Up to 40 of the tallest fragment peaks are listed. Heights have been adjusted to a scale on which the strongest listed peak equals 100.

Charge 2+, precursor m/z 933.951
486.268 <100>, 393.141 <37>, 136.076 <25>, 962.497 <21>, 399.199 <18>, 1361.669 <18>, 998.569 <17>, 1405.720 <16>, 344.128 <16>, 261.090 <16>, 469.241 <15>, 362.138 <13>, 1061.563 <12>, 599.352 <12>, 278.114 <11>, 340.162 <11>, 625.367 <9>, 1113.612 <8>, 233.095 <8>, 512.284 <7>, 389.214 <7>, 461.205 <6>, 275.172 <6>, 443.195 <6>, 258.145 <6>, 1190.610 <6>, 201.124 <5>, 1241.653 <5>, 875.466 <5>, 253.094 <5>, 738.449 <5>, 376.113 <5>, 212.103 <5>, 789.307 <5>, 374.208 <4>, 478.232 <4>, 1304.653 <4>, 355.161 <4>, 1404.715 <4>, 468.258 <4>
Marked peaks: y2 at 275.17, y3 at 389.21, y4 at 486.27, y5 at 599.35, y7 at 875.47, y8 at 962.50, y9 at 1061.56, y10 at 1190.61, y11 at 1304.65, y12 at 1361.67, b2 at 278.11, b3 at 393.14, y2-NH3 at 258.15, y4-H2O at 468.26, y4-NH3 at 469.24, b2-NH3 at 261.09, b3-NH3 at 376.11, b7-NH3 at 789.31, PN internal at 212.10, PNQ internal at 340.16, Imm-Y at 136.08
First choice: YNDIGNEVSFEIPNQK (almost certain, 99%)
Mods: none
Elemental formula: C82H123N21O29
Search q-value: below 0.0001
From protein: Cyclic nucleotide-binding domain protein (FUT82_04460, A0A0B7GSZ0)
Position in protein: 284-299
Measured neutral mass: 1865.887 Da
Order taken from the database: Y1-N2, F10-E11, Q15-K16
Another precursor seems to contribute: METVYENPYILIHDK (2+, m/z 932.96): b3 at 362.14, y3 at 399.20, b4 at 461.21, y4 at 512.28, y5 at 625.37, y6 at 738.45, y8 at 998.57, y10 at 1241.65, y11 at 1404.72

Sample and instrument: Recorded for this sample: organism: Treponema phagedenis; material: cell pellet. Proteolytic enzyme: trypsin. Acquisition was done on Q Exactive.